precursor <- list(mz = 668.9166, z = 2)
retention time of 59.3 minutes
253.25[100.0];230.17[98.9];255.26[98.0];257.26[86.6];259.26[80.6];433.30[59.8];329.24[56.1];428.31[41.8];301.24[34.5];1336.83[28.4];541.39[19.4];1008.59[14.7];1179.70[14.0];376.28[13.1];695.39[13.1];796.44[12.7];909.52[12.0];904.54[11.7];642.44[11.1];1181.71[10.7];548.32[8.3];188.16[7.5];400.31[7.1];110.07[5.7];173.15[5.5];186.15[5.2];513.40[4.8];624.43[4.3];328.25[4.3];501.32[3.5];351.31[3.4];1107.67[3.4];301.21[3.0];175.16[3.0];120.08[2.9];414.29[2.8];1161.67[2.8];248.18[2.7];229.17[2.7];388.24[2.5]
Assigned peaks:
| m/z | ion |
|---|---|
| 376.28 | y1 |
| 433.30 | y2 |
| 548.32 | y3 |
| 695.39 | y4 |
| 796.44 | y5 |
| 909.52 | y6 |
| 1008.59 | y7 |
| 329.24 | b1 |
| 428.31 | b2 |
| 541.39 | b3 |
| 642.44 | b4 |
| 904.54 | b6 |
| 624.43 | b4-18 |
| 301.24 | a1 |
| 400.31 | a2 |
| 513.40 | a3 |
| 1336.83 | precursor |
| 120.08 | immonium F |
| 230.17 | cleaved tag |
Top hit: [TMT6plex]-VVLTFDGK[TMT6plex], probability 0.99
Mods: a TMT 6/10/11-plex tag on the N-terminus and a TMT 6/10/11-plex tag on K8; Chemical formula: C57[13C]8H107N11[15N]2O16; Share of listed intensity explained: 50%; Protein: Cyanate hydratase (CYN, A0A9D4W7E6); Location: 136-143; Order taken from the database: none

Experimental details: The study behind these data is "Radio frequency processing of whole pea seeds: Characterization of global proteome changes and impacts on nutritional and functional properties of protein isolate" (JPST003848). The sample was obtained from Lathyrus oleraceus subsp. oleraceus. Recorded for this sample: material: seed protein isolate. Digestion was done with trypsin. For these measurements the instrument was Q Exactive.